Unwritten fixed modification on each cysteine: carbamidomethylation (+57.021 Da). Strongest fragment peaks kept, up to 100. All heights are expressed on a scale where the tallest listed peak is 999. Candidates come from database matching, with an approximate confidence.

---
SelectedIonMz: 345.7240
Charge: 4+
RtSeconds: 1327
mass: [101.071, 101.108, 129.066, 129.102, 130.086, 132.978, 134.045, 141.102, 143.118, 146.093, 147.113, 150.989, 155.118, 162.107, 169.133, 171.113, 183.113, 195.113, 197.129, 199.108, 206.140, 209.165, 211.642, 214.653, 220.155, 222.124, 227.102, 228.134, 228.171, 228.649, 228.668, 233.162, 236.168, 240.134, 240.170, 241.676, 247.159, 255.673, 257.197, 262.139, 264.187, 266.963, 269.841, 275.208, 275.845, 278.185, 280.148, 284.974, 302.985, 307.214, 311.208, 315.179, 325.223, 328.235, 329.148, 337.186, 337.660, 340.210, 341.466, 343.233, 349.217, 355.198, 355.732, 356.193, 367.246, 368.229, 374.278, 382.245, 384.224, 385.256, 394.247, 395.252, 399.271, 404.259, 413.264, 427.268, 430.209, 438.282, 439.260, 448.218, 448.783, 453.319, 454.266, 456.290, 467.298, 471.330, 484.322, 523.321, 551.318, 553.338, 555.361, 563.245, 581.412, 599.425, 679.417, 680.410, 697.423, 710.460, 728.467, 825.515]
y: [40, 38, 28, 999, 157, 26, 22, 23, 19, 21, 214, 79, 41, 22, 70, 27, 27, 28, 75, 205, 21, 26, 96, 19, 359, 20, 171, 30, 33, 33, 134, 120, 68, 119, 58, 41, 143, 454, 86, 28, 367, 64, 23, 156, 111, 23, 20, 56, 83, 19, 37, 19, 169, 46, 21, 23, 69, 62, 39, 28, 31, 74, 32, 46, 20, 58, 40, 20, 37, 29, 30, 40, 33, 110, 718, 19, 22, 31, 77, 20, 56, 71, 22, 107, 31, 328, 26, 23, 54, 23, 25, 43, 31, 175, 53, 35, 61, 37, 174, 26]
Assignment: KKQVAPEKPVKK
Confidence in the match: 99%
Chemical formula: C63H114N18O16
Theoretical neutral mass: 1378.8660 Da
Cleavages seen: 10 of 11
Observed mass: 1378.867 Da
Order not fixed by the main ion series: none
Annotation: 101.071 = Q immonium, 101.108 = a1, 129.102 = b2^2, 130.086 = y1-17, 143.118 = internal VA-28, 147.113 = y1, 169.133 = internal PV-28, 171.113 = internal VA, 197.129 = internal PV, 199.108 = internal PE-28, 227.102 = internal PE, 228.134 = internal QV, 228.171 = internal VK, 236.168 = y4^2, 240.170 = b2-17, 257.197 = b2, 275.208 = y2, 275.845 = y7^3, 278.185 = b5^2, 325.223 = internal KPV, 337.186 = internal PEK-18, 341.466 = precursor-17^4, 355.198 = internal PEK, 355.732 = y6-18^2, 367.246 = b3-18, 368.229 = b3-17, 374.278 = y3, 385.256 = b3, 404.259 = y7-18^2, 413.264 = y7^2, 427.268 = internal KQVA, 448.783 = y8^2, 453.319 = y4-18, 454.266 = internal EKPV, 467.298 = b4-17, 471.330 = y4, 484.322 = b4, 551.318 = internal PEKPV, 553.338 = b10^2, 555.361 = b5, 599.425 = y5, 679.417 = internal PEKPVK, 710.460 = y6-18, 728.467 = y6, 825.515 = y7

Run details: Biological source: Homo sapiens. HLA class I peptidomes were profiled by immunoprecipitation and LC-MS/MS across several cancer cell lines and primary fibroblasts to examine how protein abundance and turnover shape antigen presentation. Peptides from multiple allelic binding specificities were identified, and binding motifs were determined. Sample conditions: strain: HCC1937; material: cells; extract: HLA class I bound peptides (immunoprecipitation); method: Q Exactive. The fragmentation method was HCD.